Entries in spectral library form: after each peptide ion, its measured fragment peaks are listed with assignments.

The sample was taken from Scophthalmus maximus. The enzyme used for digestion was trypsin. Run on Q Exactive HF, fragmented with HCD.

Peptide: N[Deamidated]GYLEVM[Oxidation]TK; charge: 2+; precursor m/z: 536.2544
1021.488 / 2%, 972.461 / 3%, 960.500 / 23%, 956.475 / 1% y8, 922.447 / 2%, 899.459 / 3% y7
847.416 / 100%, 844.417 / 5%, 843.474 / 2%, 835.451 / 2%, 829.413 / 1%, 826.413 / 3%
825.399 / 9%, 823.382 / 5%, 811.401 / 2%, 754.393 / 6%, 752.337 / 1%, 746.366 / 2%
745.354 / 4%, 736.391 / 23% y6, 734.332 / 41%, 730.391 / 1%, 716.321 / 5%, 712.367 / 1%
704.859 / 15%, 696.353 / 5%, 695.854 / 5%, 684.389 / 3%, 674.309 / 5%, 672.394 / 8% y6-CH4SO
668.384 / 5%, 662.339 / 4%, 647.321 / 3%, 627.330 / 2%, 626.833 / 1%, 623.307 / 25% y5
610.277 / 1%, 605.291 / 26%, 587.280 / 2%, 584.246 / 2%, 583.321 / 2%, 559.308 / 7% y5-CH4SO
550.252 / 2%, 541.294 / 2%, 530.950 / 2%, 530.621 / 3%, 530.286 / 6%, 527.288 / 2%
526.790 / 1%, 512.294 / 2%, 510.311 / 2%, 503.936 / 3%, 503.600 / 4%, 503.268 / 9%
494.264 / 11% y4, 476.248 / 7%, 470.576 / 2%, 470.243 / 4%, 434.151 / 2%, 430.265 / 2% y4-CH4SO
424.210 / 3%, 421.211 / 2%, 398.194 / 2%, 395.197 / 6% y3, 347.203 / 3%, 340.259 / 2%
338.180 / 2%, 337.659 / 2%, 336.120 / 10% b3, 331.198 / 1% y3-CH4SO, 308.125 / 6% a3, 291.099 / 2%
290.114 / 3%, 277.155 / 2%, 276.166 / 4%, 272.173 / 2%, 249.160 / 6%, 248.161 / 3% y2
247.144 / 3%, 246.127 / 3%, 243.134 / 6%, 227.176 / 35%, 219.149 / 8%, 215.139 / 5%
200.140 / 2%, 199.181 / 51%, 199.143 / 3%, 193.097 / 2%, 175.119 / 7%, 173.056 / 4% b2
171.149 / 9%, 157.134 / 1%, 147.113 / 5% y1, 145.060 / 3% a2, 136.076 / 56% imm(Y), 133.043 / 2%
130.086 / 2% y1-NH3, 129.102 / 7% y1-H2O, 120.081 / 9%, 110.071 / 6%
Confidence in the match: 99%